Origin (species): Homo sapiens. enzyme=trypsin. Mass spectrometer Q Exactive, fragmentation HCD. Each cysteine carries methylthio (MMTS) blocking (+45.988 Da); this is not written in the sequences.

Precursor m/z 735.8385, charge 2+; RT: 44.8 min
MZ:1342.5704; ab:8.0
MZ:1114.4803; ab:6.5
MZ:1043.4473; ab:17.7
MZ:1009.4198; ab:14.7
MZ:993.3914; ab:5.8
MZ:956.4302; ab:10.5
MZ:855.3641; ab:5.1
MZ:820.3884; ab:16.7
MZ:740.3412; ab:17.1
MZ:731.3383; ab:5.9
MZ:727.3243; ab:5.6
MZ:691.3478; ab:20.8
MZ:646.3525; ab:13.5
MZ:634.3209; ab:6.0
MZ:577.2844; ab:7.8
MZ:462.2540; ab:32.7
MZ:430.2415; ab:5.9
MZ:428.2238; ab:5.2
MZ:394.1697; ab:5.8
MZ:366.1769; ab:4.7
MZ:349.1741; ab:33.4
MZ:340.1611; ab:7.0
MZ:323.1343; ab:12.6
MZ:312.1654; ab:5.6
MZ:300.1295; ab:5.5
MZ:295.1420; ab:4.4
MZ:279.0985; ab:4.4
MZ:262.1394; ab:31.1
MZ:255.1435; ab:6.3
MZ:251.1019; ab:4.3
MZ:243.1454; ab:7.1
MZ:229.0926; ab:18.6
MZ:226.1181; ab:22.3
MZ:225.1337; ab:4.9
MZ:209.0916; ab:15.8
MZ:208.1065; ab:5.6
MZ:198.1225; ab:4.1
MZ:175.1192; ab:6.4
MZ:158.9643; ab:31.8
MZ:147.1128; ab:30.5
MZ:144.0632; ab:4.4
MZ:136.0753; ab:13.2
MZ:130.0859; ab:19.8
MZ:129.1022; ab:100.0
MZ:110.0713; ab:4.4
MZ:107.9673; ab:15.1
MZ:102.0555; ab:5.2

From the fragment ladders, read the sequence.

In neutral form, the 2+ precursor at m/z 735.8385 has a mass of 1469.662 Da.

Series: y; read from: C-terminus; start: water plus a proton (19.018):
y1 147.1128: +128.0950 = K
y2 262.1394: +115.0266 = D
y3 349.1741: +87.0347 = S
y4 462.2540: +113.0799 = L/I
y5 577.2844: +115.0304 = D
y6 740.3412: +163.0568 = Y
y7 855.3641: +115.0229 = D
y8 956.4302: +101.0661 = T
y9 1043.4473: +87.0171 = S
y10 1114.4803: +71.0330 = A
y12 1342.5704: +228.0901 = a gap (could be M + P, or N + N, in either order)
Step from the last y ion to MH+: 128.10 = K

Take a proton (1.007) as the start and read the b series from the N-terminus:
b2 243.1454: +242.1381 = a gap (could be E + L/I, or K + N, in either order)
b4 428.2238: +185.0784 = a gap (could be A + N, or G + Q, in either order)
b ion 731.3383: +303.1145 = an unassigned stretch
b ion 1009.4198: +278.0815 = a gap (could be D + Y, or M + M(+15.99), in either order)

The complement of y 1342.5704 lies 114.04 from b 243.1454: N
The complement of y 1114.4803 lies 114.05 from b 243.1454: N

It matches KNNASTDYDLSDK, which is 1469.663 Da by calculation. The steps do not tell L from I, so the letters chosen there are not shown by the ladders.

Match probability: 99%
Marked peaks:
147.1128: y1+
262.1394: y2+
349.1741: y3+
462.2540: y4+
577.2844: y5+
740.3412: y6+
855.3641: y7+
956.4302: y8+
1043.4473: y9+
1114.4803: y10+
1342.5704: y12+
243.1454: b2+
428.2238: b4+
731.3383: b7+
1009.4198: b9+
129.1022: y1-H2O+
130.0859: y1-NH3+
225.1337: b2-H2O+
226.1181: b2-NH3+
340.1611: b3-NH3+
727.3243: precursor-NH3++
229.0926: internal NN
251.1019: internal DY-CO
279.0985: internal DY
300.1295: internal NNA
136.0753: Y immonium